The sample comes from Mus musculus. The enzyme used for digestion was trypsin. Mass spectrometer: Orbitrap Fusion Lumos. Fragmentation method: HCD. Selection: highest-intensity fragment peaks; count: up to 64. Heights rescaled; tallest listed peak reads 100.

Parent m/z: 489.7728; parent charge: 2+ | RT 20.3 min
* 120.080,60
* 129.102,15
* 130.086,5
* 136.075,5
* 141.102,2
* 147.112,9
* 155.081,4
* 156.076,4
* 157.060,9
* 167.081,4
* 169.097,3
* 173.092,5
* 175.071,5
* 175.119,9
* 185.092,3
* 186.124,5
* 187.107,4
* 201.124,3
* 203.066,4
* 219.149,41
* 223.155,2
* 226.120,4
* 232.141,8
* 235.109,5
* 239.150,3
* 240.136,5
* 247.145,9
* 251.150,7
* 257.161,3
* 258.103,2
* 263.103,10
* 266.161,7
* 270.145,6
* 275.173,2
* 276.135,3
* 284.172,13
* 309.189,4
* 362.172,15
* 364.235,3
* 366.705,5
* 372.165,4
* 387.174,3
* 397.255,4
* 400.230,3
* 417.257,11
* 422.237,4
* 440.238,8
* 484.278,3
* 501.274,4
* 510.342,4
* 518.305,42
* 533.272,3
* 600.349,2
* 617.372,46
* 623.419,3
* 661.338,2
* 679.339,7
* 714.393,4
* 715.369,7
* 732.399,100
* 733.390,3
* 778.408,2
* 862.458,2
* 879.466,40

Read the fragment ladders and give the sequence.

The 2+ precursor ion, m/z 489.7728, has neutral mass 977.531 Da.

y ions, from the C-terminus, starting at water plus a proton (19.018):
y1 175.119: +156.101 = R
y2 232.141: +57.022 = G
y3 417.257: +185.116 = K(+57.02)
y4 518.305: +101.048 = T
y5 617.372: +99.067 = V
y6 732.399: +115.027 = D
y7 879.466: +147.067 = F
Step from the final y ion to the whole peptide (MH+): 99.07 = V

b fragments, read from the N-terminus, starting with one proton (1.007):
b2 247.145: +246.138 = a gap (could be F + V, in either order)
b3 362.172: +115.027 = D

Peptide: VFDVTK[+57.0215]GR | calculated mass: 977.529 Da.

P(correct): 0.90
Fragment annotation:
imm(F)	120.080
y1	175.119
internal-VT	201.124
a2	219.149
y2	232.141
internal-FD-28	235.109
b2	247.145
internal-FD	263.103
y5(2+)	309.189
b3	362.172
y6(2+)	366.705
y3-17	400.230
y3	417.257
y7(2+)	440.238
y4-17	501.274
y4	518.305
y5-17	600.349
y5	617.372
y6-18	714.393
y6-17	715.369
y6	732.399
y7	879.466